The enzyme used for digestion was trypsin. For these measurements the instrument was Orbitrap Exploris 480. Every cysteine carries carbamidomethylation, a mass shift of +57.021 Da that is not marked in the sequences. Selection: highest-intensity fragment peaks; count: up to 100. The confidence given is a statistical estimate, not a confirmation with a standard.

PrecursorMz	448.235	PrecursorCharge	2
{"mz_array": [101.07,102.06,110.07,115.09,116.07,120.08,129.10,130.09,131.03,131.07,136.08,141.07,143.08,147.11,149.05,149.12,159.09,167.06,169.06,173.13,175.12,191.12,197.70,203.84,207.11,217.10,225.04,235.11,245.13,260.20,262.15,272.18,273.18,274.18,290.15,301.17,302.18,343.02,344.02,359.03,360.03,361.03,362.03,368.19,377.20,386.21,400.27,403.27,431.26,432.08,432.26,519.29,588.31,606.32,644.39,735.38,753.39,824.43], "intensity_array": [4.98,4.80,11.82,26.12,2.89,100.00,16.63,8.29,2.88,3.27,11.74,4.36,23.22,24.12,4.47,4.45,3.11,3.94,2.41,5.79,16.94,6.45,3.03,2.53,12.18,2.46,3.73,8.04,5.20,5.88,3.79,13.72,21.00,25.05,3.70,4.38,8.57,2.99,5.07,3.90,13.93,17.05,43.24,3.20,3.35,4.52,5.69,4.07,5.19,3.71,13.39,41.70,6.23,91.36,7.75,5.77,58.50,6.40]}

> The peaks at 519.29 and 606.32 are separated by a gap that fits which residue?
Spacing 87.03 -> serine (S), residue mass 87.03.

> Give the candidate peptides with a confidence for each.
- AAFSSGLSR [confident]

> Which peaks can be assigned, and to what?
120.08 imm(F); 606.32 y6; 753.39 y7; 519.29 y5; 115.09 a2; 143.08 b2; 175.12 y1; 432.26 y4; 207.11 int. FS-CO; 235.11 int. FS; 824.43 y8; 588.31 y6-H2O; 735.38 y7-H2O; 262.15 y2; 290.15 b3; 377.20 y7^2; 368.19 y7-H2O^2; 217.10 int. FS-H2O

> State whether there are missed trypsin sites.
No missed sites.

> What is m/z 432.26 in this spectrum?
mz=432.26; ion=y4; description=the last 4 residues (GLSR), charge 1+

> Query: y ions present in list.
y1, y2, y4, y5, y6, y7 and y8.

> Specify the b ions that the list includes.
b2 and b3.